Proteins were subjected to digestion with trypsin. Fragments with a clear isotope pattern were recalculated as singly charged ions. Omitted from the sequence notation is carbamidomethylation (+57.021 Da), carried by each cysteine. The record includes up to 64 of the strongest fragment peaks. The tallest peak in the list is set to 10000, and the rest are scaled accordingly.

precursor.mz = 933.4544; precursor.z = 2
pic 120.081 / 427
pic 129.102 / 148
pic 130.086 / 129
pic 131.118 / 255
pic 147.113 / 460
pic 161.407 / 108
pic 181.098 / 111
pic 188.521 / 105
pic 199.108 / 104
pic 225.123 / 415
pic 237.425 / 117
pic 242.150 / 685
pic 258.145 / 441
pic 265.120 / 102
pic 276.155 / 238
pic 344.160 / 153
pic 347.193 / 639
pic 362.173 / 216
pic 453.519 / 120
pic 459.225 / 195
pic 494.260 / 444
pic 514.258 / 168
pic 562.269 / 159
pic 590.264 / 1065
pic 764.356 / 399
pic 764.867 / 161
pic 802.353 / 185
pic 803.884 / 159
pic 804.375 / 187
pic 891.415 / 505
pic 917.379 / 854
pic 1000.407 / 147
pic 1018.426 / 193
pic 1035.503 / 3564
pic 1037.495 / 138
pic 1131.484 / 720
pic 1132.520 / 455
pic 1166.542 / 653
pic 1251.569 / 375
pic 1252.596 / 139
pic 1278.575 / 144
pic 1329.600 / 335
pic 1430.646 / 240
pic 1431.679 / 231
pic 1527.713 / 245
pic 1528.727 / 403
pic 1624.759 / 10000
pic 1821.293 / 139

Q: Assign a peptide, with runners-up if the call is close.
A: LQPPTYMPDDTLFAEK (0.99)

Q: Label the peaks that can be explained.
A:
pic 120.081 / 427 immonium F
pic 129.102 / 148 y1-H2O
pic 130.086 / 129 y1-NH3
pic 131.118 / 255 none
pic 147.113 / 460 y1
pic 161.407 / 108 none
pic 181.098 / 111 int PT-H2O
pic 188.521 / 105 none
pic 199.108 / 104 int PT
pic 225.123 / 415 b2-NH3
pic 237.425 / 117 none
pic 242.150 / 685 b2
pic 258.145 / 441 y2-H2O
pic 265.120 / 102 int TY
pic 276.155 / 238 y2
pic 344.160 / 153 int PTY-H2O
pic 347.193 / 639 y3
pic 362.173 / 216 int PTY
pic 453.519 / 120 none
pic 459.225 / 195 int PPTY
pic 494.260 / 444 y4
pic 514.258 / 168 none
pic 562.269 / 159 none
pic 590.264 / 1065 int PPTYM
pic 764.356 / 399 y13^2
pic 764.867 / 161 none
pic 802.353 / 185 none
pic 803.884 / 159 y14-H2O^2
pic 804.375 / 187 y14-NH3^2
pic 891.415 / 505 none
pic 917.379 / 854 none
pic 1000.407 / 147 none
pic 1018.426 / 193 none
pic 1035.503 / 3564 y9
pic 1037.495 / 138 none
pic 1131.484 / 720 none
pic 1132.520 / 455 none
pic 1166.542 / 653 y10
pic 1251.569 / 375 none
pic 1252.596 / 139 none
pic 1278.575 / 144 none
pic 1329.600 / 335 y11
pic 1430.646 / 240 y12
pic 1431.679 / 231 none
pic 1527.713 / 245 y13
pic 1528.727 / 403 y13 isotope
pic 1624.759 / 10000 y14
pic 1821.293 / 139 none

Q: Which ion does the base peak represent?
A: That peak, m/z 1624.759, is y14: the last 14 residues (PPTYMPDDTLFAEK), charge 1+.

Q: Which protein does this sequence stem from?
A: Integrator complex subunit 1-like (LOC113505000, A0A7E5WRS0, Trichoplusia ni), residues 1231 to 1246 (not unique: other genes encoding it, 1).

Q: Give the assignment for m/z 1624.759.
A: That peak, m/z 1624.759, is y14: the last 14 residues (PPTYMPDDTLFAEK), charge 1+.